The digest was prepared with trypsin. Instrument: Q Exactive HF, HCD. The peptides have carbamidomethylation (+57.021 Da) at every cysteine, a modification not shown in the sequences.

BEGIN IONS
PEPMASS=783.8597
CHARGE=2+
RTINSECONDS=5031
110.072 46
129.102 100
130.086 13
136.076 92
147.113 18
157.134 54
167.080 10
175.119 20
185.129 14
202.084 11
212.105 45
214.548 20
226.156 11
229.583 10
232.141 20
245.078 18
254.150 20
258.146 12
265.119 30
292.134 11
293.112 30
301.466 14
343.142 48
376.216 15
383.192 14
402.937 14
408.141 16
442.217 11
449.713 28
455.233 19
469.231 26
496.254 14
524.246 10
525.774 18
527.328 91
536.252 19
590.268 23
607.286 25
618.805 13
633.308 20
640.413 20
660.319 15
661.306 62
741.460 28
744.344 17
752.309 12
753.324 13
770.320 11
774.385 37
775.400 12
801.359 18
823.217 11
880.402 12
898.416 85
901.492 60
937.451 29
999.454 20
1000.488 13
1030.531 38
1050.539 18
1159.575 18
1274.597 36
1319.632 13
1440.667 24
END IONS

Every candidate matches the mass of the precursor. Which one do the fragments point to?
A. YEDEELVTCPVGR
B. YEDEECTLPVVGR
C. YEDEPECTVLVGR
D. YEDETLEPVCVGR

Choice B (YEDEECTLPVVGR). How many b and y ions does each candidate match? 8 for A, 11 for B, 7 for C and 7 for D.

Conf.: secure
Peak annotations:
136.08,imm. Y
175.12,y1
232.14,y2
265.12,a2
293.11,b2
408.14,b3
527.33,y5
640.41,y6
741.46,y7
901.49,y8
1030.53,y9
1159.58,y10
1274.60,y11